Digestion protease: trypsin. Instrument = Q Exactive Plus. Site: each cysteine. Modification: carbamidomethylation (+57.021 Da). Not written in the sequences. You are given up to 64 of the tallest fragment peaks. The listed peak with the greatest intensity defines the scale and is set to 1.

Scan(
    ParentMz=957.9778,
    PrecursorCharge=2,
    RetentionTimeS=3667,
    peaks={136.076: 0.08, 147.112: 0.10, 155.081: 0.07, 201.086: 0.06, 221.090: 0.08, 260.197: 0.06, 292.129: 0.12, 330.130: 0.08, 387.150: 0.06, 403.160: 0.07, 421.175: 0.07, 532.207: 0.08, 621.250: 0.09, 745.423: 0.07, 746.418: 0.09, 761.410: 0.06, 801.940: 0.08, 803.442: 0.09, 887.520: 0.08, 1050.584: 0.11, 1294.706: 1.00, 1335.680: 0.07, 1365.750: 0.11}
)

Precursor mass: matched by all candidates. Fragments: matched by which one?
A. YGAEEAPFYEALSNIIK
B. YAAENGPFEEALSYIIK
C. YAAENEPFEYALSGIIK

Candidate A: YGAEEAPFYEALSNIIK.

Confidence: 99%
Annotated peaks: y1 = 147.11; y2 = 260.20; y8 = 887.52; y9 = 1050.58; y11 = 1294.71; y12 = 1365.75; b2 = 221.09; b3 = 292.13; b4 = 421.18; b6 = 621.25; b4-18 = 403.16; b5-18 = 532.21; int AE = 201.09; int AEE = 330.13; int GAEE = 387.15; imm Y = 136.08